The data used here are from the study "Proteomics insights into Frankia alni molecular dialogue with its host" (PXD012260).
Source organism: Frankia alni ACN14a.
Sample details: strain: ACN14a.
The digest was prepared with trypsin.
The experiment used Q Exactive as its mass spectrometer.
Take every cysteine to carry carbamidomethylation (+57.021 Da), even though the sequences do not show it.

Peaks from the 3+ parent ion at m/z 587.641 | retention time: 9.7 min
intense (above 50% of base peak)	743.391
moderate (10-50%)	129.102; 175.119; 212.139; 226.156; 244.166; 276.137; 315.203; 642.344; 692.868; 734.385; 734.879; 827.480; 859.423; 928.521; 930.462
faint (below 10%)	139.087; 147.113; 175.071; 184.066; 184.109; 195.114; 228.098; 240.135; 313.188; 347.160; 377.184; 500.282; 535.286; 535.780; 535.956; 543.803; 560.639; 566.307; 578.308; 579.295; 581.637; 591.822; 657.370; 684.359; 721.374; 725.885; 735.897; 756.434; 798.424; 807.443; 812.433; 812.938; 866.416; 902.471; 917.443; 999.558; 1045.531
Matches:
- M(+15.99)KTTTLSVHTGRQER	0.99
Formula: C71H125N25O25S | Monoisotopic mass: 1759.8999 Da | Share of listed intensity explained: 48% | Source protein: Secondary thiamine-phosphate synthase enzyme (FRAAL5049, Q0RFQ2) | Residues: 5-19 | Organism: Frankia alni | Neutral mass: 1759.901 Da | Residues whose order the peaks leave open: L6-E14
Explained peaks: y1+ (175.12); b2-CH4SO+ (212.14); b2+ (276.14); b3-CH4SO+ (313.19); b3+ (377.18); precursor-CH4SO+++ (566.31); precursor-H2O+++ (581.64); y10++ (591.82); y11++ (642.34); y12-NH3++ (684.36); y12++ (692.87); y13-H2O++ (734.39); y13-NH3++ (734.88); y13++ (743.39); y14++ (807.44); y7-NH3+ (866.42)
Likely also present: SSATAVRGEAPK (2+), giving y1+ (147.11); b2+ (175.07); y2+ (244.17); y3+ (315.20); y6+ (657.37); y7+ (756.43); b9+ (859.42); y9+ (928.52); b10+ (930.46); y10+ (999.56)